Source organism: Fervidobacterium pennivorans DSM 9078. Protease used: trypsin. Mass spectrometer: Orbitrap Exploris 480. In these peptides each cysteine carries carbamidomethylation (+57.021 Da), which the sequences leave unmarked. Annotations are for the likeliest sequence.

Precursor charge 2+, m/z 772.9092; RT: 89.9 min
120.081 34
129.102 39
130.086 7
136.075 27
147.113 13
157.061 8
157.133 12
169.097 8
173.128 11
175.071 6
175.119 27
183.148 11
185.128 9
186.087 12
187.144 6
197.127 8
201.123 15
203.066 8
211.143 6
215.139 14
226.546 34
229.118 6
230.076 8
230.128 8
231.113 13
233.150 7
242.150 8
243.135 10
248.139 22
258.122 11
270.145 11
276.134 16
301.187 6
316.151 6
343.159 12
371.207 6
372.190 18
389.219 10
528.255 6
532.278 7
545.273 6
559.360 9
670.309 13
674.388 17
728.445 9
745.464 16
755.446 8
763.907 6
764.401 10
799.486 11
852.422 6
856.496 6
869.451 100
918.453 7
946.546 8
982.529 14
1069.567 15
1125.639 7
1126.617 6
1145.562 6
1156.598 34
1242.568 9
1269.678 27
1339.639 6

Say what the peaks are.
175.119 [y1]; 869.451 [y7]; 982.529 [y8]; 1069.567 [y9]; 1156.598 [y10]; 1269.678 [y11]; 276.134 [b2]; 389.219 [b3]; 852.422 [y7-NH3]; 258.122 [b2-H2O]; 371.207 [b3-H2O]; 372.190 [b3-NH3]; 545.273 [b5-H2O]; 248.139 [a2]; 763.907 [precursor-H2O^2+]; 764.401 [precursor-NH3^2+]; 157.061 [int SS-H2O]; 173.128 [int LS-CO]; 175.071 [int SS]; 183.148 [int IP-CO]; 201.123 [int LS]; 211.143 [int IP]; 120.081 [immonium F]; 136.075 [immonium Y]

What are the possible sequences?
QFLSSIPFSYSIR
P(correct): 99%

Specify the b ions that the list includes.
b2 and b3.

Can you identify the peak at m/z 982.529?
The annotation at m/z 982.529 is y8, which stands for the last 8 residues (IPFSYSIR), charge 1+.

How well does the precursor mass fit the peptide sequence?
Calc. m/z 772.9090, error +0.2 ppm.